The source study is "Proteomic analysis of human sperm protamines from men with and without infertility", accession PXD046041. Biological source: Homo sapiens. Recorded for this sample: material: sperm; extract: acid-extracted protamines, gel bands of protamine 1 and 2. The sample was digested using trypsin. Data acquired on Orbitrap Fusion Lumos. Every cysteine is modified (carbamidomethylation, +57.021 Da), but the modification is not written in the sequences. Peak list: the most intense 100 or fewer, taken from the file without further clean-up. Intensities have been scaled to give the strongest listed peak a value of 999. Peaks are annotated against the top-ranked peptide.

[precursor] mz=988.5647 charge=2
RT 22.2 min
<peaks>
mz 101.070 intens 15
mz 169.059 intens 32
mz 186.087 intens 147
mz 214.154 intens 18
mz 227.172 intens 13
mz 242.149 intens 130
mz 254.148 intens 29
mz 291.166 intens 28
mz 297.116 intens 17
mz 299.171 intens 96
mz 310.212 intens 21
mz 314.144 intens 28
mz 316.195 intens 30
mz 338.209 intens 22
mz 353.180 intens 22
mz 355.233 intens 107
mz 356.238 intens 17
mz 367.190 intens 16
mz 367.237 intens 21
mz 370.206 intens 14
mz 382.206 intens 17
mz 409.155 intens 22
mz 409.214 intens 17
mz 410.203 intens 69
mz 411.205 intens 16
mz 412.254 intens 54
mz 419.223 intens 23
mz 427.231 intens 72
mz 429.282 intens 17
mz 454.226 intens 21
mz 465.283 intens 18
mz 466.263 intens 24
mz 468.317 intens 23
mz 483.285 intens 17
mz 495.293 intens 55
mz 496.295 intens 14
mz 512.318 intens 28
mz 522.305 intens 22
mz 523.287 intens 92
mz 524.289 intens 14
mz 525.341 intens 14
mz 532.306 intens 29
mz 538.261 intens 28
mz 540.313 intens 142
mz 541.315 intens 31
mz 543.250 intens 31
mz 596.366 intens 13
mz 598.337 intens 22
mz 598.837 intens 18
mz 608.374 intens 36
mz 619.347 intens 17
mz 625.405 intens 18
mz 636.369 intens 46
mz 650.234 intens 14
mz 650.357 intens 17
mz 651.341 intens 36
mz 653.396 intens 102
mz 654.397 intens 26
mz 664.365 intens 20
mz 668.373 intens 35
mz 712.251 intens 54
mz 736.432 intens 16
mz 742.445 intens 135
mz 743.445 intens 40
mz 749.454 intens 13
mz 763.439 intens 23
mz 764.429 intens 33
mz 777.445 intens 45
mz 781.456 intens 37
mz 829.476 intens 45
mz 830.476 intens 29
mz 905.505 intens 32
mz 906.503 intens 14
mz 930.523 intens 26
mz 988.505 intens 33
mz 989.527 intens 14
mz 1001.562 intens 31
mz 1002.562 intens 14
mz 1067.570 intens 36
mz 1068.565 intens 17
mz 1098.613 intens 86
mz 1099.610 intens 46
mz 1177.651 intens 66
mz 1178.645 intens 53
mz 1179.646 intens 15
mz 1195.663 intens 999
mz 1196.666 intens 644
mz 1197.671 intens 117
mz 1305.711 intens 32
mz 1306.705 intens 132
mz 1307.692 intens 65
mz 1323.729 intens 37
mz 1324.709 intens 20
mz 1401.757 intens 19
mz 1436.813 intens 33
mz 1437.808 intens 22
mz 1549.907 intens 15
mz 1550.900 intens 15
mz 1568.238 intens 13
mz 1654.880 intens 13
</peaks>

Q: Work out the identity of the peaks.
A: 1195.663 y12+, 1196.666 y12+ isotope, 186.087 b2+, 540.313 b5+, 742.445 y7+, 1306.705 y13-NH3+, 242.149 internal QI, 1197.671 y12+ 2nd isotope, 355.233 internal IQL, 653.396 b6+, 299.171 b3+, 523.287 b5-NH3+, 1098.613 y11+, 427.231 b4+, 410.203 b4-NH3+, 1177.651 y12-H2O+, 412.254 internal LLQG, 1178.645 y12-H2O+ isotope, 1099.610 y11+ isotope, 636.369 b6-NH3+, 829.476 y8+, 743.445 y7+ isotope, 781.456 b7+, 1323.729 y13+, 764.429 b7-NH3+, 1436.813 y14+, 1305.711 y13-H2O+, 169.059 b2-NH3+, 1001.562 y10+, 541.315 b5+ isotope, 532.306 y5+, 830.476 y8+ isotope, 512.318 a5+, 291.166 y3+, 930.523 y9+, 654.397 b6+ isotope, 763.439 b7-H2O+, 419.223 y4+, 468.317 internal IQLL, 522.305 b5-H2O+, 598.337 y12++, 1437.808 y14+ isotope, 454.226 internal PPATS, 214.154 internal QI-CO, 625.405 a6+, 598.837 y12++ isotope, 409.214 b4-H2O+, 356.238 internal IQL isotope, 411.205 b4-NH3+ isotope, 101.070 Q immonium, 1179.646 y12-H2O+ 2nd isotope, 524.289 b5-NH3+ isotope, 370.206 internal QIQ, 1002.562 y10+ isotope

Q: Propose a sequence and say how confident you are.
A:
* GQIQLLQPPATSPLLQGSK (confidence 0.99)